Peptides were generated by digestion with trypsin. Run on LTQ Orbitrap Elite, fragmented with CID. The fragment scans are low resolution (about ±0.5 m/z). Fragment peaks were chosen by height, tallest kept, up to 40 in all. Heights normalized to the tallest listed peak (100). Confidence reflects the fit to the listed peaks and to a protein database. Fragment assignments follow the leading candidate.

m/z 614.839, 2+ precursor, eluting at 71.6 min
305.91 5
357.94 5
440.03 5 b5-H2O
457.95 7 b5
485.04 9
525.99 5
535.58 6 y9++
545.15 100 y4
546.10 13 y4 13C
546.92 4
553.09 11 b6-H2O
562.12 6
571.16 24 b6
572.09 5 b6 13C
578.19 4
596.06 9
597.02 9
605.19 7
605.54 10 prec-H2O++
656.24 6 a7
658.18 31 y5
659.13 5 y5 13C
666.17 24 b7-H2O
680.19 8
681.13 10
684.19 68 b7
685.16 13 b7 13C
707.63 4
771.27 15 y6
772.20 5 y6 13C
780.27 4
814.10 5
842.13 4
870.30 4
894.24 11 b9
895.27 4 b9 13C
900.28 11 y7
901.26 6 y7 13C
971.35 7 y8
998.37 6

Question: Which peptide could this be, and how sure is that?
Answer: SAVAELLPLC(cam)R
Reliability: confident, 99%
Also possible: none

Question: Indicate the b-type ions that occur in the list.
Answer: b5, b6, b7 and b9.